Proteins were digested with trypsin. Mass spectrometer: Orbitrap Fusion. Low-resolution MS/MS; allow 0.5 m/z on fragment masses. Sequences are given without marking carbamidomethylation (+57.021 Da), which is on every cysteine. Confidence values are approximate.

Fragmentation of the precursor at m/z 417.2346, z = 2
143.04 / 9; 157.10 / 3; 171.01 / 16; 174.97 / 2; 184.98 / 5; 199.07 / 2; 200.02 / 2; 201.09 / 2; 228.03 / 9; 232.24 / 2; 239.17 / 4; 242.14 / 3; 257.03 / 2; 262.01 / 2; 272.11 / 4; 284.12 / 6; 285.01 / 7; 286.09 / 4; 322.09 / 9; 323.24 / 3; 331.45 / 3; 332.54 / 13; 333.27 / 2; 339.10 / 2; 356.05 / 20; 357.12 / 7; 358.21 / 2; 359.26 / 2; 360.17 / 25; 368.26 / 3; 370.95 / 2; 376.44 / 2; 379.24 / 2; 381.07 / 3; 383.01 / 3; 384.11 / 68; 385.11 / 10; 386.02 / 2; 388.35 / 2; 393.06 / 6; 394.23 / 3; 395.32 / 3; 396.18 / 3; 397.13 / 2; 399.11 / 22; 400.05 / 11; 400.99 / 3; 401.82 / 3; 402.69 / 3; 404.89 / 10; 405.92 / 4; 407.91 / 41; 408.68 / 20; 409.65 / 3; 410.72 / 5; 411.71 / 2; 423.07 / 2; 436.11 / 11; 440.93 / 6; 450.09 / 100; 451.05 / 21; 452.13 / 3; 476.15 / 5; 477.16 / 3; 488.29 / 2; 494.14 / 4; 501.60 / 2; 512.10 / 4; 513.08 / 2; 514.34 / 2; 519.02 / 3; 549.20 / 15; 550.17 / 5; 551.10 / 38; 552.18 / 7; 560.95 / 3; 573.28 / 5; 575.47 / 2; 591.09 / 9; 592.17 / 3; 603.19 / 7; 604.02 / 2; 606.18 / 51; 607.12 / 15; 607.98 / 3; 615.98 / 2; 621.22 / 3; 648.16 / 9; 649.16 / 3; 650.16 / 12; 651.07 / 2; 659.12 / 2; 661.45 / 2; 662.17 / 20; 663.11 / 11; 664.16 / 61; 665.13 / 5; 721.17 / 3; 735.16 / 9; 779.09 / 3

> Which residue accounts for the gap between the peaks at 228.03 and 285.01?
The match is glycine (G): gap 56.98, residue mass 57.02.

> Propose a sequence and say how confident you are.
1. GGIGVGAFR (99%)

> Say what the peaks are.
  174.97 y1+
  200.02 a3+
  228.03 b3+
  285.01 b4+
  322.09 y2+
  360.17 y7++
  384.11 b5+
  385.11 b5+ isotope
  393.06 y3+
  407.91 precursor-H2O++
  450.09 y4+
  451.05 y4+ isotope
  494.14 b7-H2O+
  512.10 b7+
  513.08 b7+ isotope
  549.20 y5+
  550.17 y5+ isotope
  606.18 y6+
  607.12 y6+ isotope